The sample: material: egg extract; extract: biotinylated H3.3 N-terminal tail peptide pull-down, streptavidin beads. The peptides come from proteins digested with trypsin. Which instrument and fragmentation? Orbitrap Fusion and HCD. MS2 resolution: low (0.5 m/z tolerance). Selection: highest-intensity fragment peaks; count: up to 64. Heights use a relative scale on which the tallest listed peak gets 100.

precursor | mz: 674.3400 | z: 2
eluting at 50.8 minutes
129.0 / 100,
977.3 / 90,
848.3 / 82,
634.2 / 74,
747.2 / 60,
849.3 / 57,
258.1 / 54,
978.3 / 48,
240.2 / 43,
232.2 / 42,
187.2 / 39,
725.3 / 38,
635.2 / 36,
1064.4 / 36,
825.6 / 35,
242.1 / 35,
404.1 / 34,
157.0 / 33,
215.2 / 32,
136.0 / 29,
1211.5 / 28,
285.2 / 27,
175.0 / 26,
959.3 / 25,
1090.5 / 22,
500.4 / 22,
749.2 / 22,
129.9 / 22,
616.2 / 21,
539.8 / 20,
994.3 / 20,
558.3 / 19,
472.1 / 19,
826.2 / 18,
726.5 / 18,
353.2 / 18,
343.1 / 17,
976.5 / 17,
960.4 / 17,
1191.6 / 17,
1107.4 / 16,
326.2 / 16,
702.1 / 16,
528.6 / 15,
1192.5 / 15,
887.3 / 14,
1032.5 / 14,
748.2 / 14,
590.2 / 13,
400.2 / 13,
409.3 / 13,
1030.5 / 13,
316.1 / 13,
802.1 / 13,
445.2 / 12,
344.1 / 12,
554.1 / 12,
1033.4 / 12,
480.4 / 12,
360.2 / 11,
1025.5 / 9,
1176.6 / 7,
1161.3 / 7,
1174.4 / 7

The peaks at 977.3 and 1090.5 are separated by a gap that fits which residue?
The peaks are 113.2 apart, matching leucine or isoleucine (L/I) with residue mass 113.1.

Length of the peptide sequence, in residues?
13 residues in total.

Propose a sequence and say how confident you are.
GVTLETITEGDGR
Assignment confidence: 99%
Alternatives: nothing close

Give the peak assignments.
y(1) at 175.0, y(2) at 232.2, y(4) at 404.1, y(6) at 634.2, y(7) at 747.2, y(8) at 848.3, y(9) at 977.3, y(10) at 1090.5, y(11) at 1191.6, b(2) at 157.0, b(3) at 258.1, y(6)-18 at 616.2, y(9)-18 at 959.3, y(11)-17 at 1174.4, a(2) at 129.0, a(4) at 343.1, a(5) at 472.1, y(6)+i at 635.2, y(7)+i at 748.2, y(8)+i at 849.3, y(9)-18+i at 960.4, y(9)+i at 978.3, y(11)+i at 1192.5

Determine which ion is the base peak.
m/z 129.0 is due to a(2), that is, the first 2 residues (GV), charge 1+, minus CO.